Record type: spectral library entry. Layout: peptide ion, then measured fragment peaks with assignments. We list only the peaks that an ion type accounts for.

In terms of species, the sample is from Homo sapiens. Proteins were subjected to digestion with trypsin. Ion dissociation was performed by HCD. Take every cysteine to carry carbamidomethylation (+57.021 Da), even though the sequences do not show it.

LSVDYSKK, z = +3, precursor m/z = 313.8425
129.10 412 y1-H2O
130.09 41 y1-NH3
136.08 116 immonium Y
147.11 78 y1
173.13 76 a2
201.12 46 b2
257.20 20 y2-H2O
263.16 36 y4 2+
275.21 93 y2
302.14 64 int(SVD)
362.24 225 y3
366.13 35 int(DYS)
370.20 62 y6 2+
379.20 19 int(YSK)
413.72 106 y7 2+
507.29 17 y4-H2O
525.30 257 y4
622.32 59 y5-H2O
640.33 999 y5
739.39 45 y6
ID confidence: 99%

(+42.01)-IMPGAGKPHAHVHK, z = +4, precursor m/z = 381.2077
110.07 191 immonium H
127.09 43 int(PG-CO)
128.11 999 a1
129.10 361 y1-H2O
130.09 93 y1-NH3
147.11 124 y1
155.08 123 int(PG)
156.10 203 b1
186.12 229 int(GK)
226.12 100 int(PGA)
235.12 53 int(PH)
237.14 57 int(HV)
266.16 140 y2-H2O
283.14 82 int(PGAG)
284.17 199 y2
296.17 87 y5 2+
309.68 48 y12 4+
314.18 34 int(GAGK)
383.24 50 y3
411.24 141 int(PGAGK)
412.56 890 y12 3+
443.22 41 int(PHAH)
445.23 32 int(HAHV)
456.25 57 y13 3+
520.30 87 y4
541.31 123 y10 2+
542.28 135 int(PHAHV)
569.82 619 y11 2+
591.34 100 y5
618.34 616 y12 2+
619.84 47 b12 2+
679.34 71 int(PHAHVH)
728.39 48 y6
825.45 471 y7
ID confidence: 99%

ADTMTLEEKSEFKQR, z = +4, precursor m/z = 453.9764
120.08 56 immonium F
159.08 246 a2
175.12 157 y1
187.07 270 b2
187.14 341 int(TL-CO)
189.09 145 int(DT-CO)
205.10 414 int(TM-CO)
215.09 70 int(TM-H2O)
215.14 163 int(TL)
217.08 119 int(DT)
233.10 171 int(TM)
243.13 58 int(LE)
288.12 61 b3
289.68 209 y4 2+
303.18 176 y2
344.18 65 int(TLE)
397.71 106 y6 2+
431.27 127 y3
431.90 71 y10 3+
461.76 203 y7 2+
465.58 144 y11 3+
509.26 97 y12 3+
517.28 163 y8-H2O 2+
526.28 245 y8 2+
578.34 216 y4
581.80 465 y9-H2O 2+
590.80 597 y9 2+
647.34 558 y10 2+
688.86 112 y11-H2O 2+
697.87 999 y11 2+
707.39 151 y5
754.39 54 y12-H2O 2+
763.39 248 y12 2+
776.41 47 y6-H2O
794.42 530 y6
922.51 163 y7
1051.56 143 y8
1180.60 125 y9
ID confidence: 99%

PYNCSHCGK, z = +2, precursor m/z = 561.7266
110.07 776 immonium H
129.10 995 y1-H2O
130.09 384 y1-NH3
133.04 91 immonium C(cam)
136.08 263 immonium Y
147.11 615 y1
204.13 199 y2
233.13 999 a2
261.12 256 b2
364.17 264 y3
431.67 75 y7 2+
501.22 175 y4
513.20 88 y8 2+
588.25 103 y5
748.28 94 y6
862.33 483 y7
1025.39 385 y8
ID confidence: 99%

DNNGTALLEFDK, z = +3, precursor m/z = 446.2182
120.08 384 immonium F
129.10 383 y1-H2O
130.09 173 y1-NH3
147.11 367 y1
230.08 99 b2
244.13 102 y2-H2O
262.14 557 y2
326.17 128 y5 2+
409.21 803 y3
520.24 605 y4-H2O
538.25 999 y4
555.22 647 b6-H2O
668.30 223 b7-H2O
764.43 145 y6
ID confidence: 99%